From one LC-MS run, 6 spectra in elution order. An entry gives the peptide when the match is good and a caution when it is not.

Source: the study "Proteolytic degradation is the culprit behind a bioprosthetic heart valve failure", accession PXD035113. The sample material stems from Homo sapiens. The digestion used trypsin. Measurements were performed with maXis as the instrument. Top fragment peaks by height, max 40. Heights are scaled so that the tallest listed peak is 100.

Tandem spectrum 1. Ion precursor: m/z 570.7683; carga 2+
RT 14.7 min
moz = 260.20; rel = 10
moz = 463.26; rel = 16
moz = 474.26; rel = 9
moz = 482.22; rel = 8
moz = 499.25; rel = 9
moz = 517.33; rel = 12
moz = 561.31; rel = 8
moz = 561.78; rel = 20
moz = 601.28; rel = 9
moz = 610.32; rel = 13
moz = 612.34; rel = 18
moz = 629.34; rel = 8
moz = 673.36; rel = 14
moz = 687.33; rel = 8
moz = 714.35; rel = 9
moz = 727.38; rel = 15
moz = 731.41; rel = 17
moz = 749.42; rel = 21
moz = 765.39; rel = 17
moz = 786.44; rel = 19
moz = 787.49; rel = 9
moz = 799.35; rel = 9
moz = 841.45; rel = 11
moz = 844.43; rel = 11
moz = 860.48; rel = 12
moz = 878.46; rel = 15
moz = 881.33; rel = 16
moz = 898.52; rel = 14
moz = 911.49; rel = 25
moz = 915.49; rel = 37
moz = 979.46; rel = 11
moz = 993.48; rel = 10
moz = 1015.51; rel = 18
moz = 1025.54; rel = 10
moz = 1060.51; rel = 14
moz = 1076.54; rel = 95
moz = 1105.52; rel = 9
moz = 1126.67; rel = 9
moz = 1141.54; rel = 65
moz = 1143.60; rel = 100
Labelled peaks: 260.20 y2; 517.33 y4; 731.41 y6-H2O; 749.42 y6; 878.46 y7; 881.33 b7; 993.48 y8
ID: M[+15.9949]DETMKELK [fairly confident]

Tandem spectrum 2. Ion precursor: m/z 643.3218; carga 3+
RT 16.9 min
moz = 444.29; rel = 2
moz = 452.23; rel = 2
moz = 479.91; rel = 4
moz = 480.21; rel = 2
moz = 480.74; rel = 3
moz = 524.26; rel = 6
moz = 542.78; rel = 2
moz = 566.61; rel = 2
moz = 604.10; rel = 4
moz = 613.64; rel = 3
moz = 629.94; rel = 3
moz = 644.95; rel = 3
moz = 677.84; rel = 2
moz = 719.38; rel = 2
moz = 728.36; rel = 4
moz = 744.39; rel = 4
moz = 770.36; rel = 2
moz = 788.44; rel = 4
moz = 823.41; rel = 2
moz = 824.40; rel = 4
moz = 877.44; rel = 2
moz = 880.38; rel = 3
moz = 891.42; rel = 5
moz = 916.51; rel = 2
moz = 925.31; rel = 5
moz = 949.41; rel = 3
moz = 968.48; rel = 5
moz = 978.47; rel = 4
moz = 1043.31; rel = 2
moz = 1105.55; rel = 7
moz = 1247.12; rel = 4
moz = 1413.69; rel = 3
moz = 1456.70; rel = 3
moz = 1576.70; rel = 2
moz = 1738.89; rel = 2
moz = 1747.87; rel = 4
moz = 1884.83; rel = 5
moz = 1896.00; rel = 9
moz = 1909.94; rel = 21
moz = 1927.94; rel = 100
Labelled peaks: 480.74 b8++; 524.26 b9++; 677.84 b12++; 728.36 b13++; 744.39 y6; 823.41 b7; 891.42 b15++; 968.48 y8; 1105.55 y9; 1927.94 p
ID: ASRPYTFHSHGITYYK [fairly confident]

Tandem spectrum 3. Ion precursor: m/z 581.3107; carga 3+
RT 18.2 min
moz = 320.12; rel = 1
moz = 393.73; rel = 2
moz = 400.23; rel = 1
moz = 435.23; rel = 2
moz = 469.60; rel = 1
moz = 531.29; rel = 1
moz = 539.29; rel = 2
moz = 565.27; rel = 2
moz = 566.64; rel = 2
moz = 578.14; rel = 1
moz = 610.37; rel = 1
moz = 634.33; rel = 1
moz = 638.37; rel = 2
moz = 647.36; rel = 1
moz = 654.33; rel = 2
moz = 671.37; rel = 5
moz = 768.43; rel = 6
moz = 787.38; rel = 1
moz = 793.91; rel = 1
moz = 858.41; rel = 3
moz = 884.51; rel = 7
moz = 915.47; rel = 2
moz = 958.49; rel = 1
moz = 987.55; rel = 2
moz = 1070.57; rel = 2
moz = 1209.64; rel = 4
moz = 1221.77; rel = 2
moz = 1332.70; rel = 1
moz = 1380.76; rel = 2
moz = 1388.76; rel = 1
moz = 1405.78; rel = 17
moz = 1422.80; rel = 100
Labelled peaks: 320.12 b2; 435.23 y3; 654.33 b11++; 671.37 y5-NH3; 768.43 y6-NH3; 858.41 b7; 884.51 y7; 1070.57 y9; 1209.64 y10-NH3; 1405.78 y12-NH3; 1422.80 y12
ID: [+57.0215]-FDPVRGEVPPRYPR [doubtful]

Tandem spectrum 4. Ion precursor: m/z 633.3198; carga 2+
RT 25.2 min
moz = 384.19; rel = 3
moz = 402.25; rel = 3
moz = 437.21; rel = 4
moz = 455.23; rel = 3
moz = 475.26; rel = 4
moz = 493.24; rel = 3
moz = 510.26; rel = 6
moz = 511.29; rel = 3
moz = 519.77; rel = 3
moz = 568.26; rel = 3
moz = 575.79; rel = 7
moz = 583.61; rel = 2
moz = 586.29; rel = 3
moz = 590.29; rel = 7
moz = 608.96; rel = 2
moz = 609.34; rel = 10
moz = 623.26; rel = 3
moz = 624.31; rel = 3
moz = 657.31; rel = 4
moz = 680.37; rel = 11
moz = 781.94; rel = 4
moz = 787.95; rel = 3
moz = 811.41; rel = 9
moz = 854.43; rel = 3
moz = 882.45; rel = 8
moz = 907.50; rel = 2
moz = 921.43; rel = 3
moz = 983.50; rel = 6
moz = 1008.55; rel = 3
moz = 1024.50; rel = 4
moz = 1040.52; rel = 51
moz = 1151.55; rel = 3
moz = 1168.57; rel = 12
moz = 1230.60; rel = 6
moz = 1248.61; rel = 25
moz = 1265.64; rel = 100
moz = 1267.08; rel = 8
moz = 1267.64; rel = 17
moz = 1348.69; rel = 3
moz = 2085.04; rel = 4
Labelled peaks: 384.19 b4; 437.21 b5-H2O; 455.23 b5; 493.24 y4-NH3; 510.26 y4; 568.26 b6-H2O; 575.79 y11-H2O++; 609.34 y5; 624.31 p-H2O++; 657.31 b7; 680.37 y6; 811.41 y7; 882.45 y8; 983.50 y9; 1040.52 y10; 1151.55 y11-NH3; 1168.57 y11; 1265.64 p
ID: PQGTAMAVSTFR [confident]

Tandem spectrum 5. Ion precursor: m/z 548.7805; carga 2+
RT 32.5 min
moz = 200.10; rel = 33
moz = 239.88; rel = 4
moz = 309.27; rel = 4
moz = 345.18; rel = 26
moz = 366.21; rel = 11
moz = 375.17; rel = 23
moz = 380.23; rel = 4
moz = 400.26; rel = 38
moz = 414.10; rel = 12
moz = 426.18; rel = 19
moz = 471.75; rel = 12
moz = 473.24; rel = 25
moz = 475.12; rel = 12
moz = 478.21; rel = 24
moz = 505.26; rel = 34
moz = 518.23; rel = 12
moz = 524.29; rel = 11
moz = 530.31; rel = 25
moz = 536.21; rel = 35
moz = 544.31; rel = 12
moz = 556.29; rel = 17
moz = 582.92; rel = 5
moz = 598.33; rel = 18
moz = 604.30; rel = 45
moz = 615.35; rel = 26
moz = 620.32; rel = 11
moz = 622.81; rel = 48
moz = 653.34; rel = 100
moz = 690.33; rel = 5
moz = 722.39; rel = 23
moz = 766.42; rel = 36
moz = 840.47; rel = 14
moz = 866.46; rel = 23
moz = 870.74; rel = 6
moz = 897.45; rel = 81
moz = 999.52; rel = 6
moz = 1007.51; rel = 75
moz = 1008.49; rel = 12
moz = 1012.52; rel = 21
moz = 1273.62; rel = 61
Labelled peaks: 200.10 b2; 473.24 internal MLEV; 524.29 y4; 653.34 y5; 766.42 y6; 897.45 y7; 1007.51 y8-H2O; 1008.49 y8-NH3
ID: AQMLEVMFK [confident]

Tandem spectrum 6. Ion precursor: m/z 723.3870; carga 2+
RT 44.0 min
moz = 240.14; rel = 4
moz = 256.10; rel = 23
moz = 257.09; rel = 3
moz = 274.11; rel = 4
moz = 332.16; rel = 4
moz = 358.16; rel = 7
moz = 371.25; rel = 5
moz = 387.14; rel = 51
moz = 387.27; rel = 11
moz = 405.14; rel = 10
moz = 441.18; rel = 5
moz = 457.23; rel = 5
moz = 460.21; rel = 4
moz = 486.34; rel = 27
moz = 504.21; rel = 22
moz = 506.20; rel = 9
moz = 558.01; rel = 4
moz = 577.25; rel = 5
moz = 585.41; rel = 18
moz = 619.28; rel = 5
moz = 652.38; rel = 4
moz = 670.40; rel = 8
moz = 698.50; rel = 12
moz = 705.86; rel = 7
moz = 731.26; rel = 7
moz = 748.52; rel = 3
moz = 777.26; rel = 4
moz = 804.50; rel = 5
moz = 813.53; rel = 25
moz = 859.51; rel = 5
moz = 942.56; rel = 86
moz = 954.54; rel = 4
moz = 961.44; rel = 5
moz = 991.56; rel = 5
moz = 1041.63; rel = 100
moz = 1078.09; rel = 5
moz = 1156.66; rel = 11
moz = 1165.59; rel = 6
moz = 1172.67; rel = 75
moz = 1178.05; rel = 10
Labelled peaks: 256.10 b2-H2O; 274.11 b2; 332.16 internal TMV; 387.14 b3-H2O; 387.27 y3; 405.14 b3; 457.23 internal VEDL; 486.34 y4; 504.21 b4; 585.41 y5; 698.50 y6; 813.53 y7; 942.56 y8; 1041.63 y9; 1172.67 y10
ID: [+57.0215]-DTMVEDLVVLVR [tentative]; else D[+57.0215]TMVEDLVVLVR [doubtful]
Positional isomers that this scan does not fully resolve.